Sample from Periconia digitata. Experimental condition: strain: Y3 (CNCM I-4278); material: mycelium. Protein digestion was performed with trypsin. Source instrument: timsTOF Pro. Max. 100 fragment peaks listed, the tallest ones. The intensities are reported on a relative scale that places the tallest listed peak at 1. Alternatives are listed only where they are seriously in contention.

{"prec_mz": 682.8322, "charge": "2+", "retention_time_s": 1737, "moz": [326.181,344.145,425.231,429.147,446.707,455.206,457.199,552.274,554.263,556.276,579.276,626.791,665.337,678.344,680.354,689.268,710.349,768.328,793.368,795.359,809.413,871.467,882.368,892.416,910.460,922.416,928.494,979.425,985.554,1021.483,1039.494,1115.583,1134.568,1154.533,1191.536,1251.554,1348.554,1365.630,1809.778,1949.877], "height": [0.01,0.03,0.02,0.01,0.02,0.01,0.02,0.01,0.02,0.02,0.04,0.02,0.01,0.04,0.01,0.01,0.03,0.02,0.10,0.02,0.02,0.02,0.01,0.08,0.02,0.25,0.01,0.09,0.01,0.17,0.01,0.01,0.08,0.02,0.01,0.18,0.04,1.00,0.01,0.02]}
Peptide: ETIVEDVDMVSK
How sure: almost certain
Formula: C57H97N13O23S
Precursor error: -3.1 ppm
Share of listed intensity explained: 28%
Taxon: Periconia digitata
Precursor neutral mass: 1363.650 Da
Ion assignments: 579.276 [y5]; 678.344 [y6]; 793.368 [y7]; 922.416 [y8]; 1021.483 [y9]; 1134.568 [y10]; 425.231 [b4-H2O]; 344.145 [internal-VED]